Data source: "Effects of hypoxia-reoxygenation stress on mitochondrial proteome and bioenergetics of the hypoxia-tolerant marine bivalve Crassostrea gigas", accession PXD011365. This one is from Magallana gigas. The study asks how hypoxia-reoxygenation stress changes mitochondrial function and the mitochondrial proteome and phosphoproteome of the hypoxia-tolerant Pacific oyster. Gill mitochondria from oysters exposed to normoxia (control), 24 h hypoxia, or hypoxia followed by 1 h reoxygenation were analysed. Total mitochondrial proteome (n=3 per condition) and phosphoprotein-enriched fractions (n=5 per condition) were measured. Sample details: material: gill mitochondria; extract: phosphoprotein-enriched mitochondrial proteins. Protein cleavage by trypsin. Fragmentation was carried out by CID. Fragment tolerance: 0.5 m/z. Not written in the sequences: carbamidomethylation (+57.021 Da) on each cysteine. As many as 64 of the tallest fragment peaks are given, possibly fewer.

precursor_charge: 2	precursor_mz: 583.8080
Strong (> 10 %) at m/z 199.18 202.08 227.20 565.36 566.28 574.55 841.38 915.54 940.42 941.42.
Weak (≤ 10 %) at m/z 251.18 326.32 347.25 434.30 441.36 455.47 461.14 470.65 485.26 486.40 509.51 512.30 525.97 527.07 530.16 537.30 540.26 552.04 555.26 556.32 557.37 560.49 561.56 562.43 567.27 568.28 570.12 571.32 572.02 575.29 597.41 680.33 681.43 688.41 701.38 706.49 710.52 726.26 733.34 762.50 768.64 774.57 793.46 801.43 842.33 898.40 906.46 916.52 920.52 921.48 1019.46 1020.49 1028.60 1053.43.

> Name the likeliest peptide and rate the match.
* LLVDEYTWK (0.99)

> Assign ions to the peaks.
434.30 [y3], 726.26 [y5], 841.38 [y6], 940.42 [y7], 470.65 [y7²⁺], 227.20 [b2], 326.32 [b3], 441.36 [b4], 733.34 [b6], 199.18 [a2], 574.55 [p-H2O²⁺], 842.33 [y6 13C], 941.42 [y7 13C]

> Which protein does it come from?
Monocarboxylate transporter 13 (A0A8W8IN66), residues 174 to 182 (shared; other genes: 2).